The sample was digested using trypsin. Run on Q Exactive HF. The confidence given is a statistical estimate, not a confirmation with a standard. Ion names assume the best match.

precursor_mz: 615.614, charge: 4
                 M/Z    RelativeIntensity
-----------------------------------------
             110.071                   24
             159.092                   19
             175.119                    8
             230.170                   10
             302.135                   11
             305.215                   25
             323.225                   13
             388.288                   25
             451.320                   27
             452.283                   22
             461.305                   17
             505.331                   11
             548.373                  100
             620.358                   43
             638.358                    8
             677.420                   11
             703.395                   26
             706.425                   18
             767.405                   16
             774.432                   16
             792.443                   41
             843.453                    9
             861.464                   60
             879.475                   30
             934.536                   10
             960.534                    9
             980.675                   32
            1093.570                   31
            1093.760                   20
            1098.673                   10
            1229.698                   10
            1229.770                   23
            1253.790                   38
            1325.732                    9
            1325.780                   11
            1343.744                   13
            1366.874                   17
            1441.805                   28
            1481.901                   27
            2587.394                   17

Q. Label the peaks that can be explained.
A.
302.14,SVD internal
305.22,tag ion
451.32,y1+
505.33,b2+
548.37,y2+
620.36,b3+
703.40,b4-H2O+
706.43,C(cam)IK(tmtpro) internal
774.43,b5-H2O+
792.44,b5+
861.46,b6-H2O+
879.48,b6+
960.53,b7-H2O+
980.68,y3+
1093.57,b8+
1093.76,y4+
1253.79,y5+
1366.87,y6+
1481.90,y7+

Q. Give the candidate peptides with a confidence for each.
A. (tmtpro)-SLDTASVDLC(cam)IK(tmtpro)PK(tmtpro)
Posterior probability: 0.99
Next best: none

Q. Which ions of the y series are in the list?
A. y1, y2, y3, y4, y5, y6 and y7.

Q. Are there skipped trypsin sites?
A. None present.